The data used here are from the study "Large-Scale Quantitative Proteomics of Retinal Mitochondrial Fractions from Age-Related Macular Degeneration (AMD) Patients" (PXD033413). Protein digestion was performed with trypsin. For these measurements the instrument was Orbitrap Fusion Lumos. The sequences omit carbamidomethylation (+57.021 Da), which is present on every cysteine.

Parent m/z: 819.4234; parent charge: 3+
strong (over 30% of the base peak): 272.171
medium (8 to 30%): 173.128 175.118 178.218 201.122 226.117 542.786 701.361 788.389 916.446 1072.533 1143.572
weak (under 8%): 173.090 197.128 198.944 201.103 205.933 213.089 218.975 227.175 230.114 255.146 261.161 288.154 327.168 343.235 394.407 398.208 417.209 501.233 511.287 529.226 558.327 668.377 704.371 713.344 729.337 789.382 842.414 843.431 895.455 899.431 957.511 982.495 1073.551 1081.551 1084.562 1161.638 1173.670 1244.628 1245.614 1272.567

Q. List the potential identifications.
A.
1) SISDPQTLASVLTAGVQSSLNDPR - 0.99

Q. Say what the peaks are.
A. 175.118 (y1), 272.171 (y2), 701.361 (y6), 788.389 (y7), 916.446 (y8), 1072.533 (y10), 1143.572 (y11), 1244.628 (y12), 201.122 (b2), 288.154 (b3), 729.337 (b7), 842.414 (b8), 255.146 (y2-NH3), 895.455 (b9-H2O), 1081.551 (b11-H2O), 173.128 (a2), 173.090 (TA internal), 226.117 (PQ internal), 230.114 (QT internal), 327.168 (PQT internal), 511.287 (PQTLA internal)

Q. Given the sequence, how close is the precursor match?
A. The error is -2.9 ppm relative to the theoretical m/z of 819.4258.

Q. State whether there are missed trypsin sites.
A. There are none.

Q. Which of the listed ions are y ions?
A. y1, y2, y6, y7, y8, y10, y11 and y12.

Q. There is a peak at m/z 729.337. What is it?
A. The peak at m/z 729.337 belongs to b7, i.e. the first 7 residues (SISDPQT), charge 1+.